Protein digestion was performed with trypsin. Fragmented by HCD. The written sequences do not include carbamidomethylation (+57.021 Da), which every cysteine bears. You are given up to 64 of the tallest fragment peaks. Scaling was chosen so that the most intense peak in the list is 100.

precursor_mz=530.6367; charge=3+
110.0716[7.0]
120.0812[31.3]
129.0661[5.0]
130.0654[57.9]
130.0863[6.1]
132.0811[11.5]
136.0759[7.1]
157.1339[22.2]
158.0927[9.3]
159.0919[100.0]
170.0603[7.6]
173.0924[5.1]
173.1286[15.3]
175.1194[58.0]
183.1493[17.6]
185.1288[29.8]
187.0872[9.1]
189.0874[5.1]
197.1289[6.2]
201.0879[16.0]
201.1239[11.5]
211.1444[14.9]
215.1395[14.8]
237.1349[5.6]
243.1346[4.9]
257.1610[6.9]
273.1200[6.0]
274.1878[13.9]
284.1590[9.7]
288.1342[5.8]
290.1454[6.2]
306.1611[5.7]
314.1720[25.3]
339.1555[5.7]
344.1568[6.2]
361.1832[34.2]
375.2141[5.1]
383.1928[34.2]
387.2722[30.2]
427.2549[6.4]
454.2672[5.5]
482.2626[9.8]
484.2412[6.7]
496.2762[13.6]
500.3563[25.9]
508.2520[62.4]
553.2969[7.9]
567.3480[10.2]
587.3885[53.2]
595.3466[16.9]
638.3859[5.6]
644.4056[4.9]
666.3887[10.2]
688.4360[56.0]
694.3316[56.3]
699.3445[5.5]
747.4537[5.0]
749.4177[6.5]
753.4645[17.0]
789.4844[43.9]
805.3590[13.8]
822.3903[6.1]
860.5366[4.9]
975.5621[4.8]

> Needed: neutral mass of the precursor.
1588.888 Da, found by subtracting 1.00728 from the m/z and multiplying the difference by 3.

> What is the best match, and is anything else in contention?
IAELSTWTTSLLVR
ID confidence: 99%

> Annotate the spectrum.
175.1194	y1
274.1878	y2
387.2722	y3
500.3563	y4
587.3885	y5
688.4360	y6
789.4844	y7
975.5621	y8
185.1288	b2
314.1720	b3
427.2549	b4
158.0927	y1-NH3
257.1610	y2-NH3
496.2762	b5-H2O
157.1339	a2
173.0924	internal AE-CO
173.1286	internal LS-CO
189.0874	internal ST
201.0879	internal AE
201.1239	internal LS
215.1395	internal EL-CO
243.1346	internal EL
288.1342	internal TW
159.0919	imm W
Probable co-eluting peptide: LPIGDVATQWFADR/3 at m/z 530.28, with b2 211.1444, y2 290.1454, y3 361.1832, y4 508.2520, b6 595.3466, y5 694.3316, y6 822.3903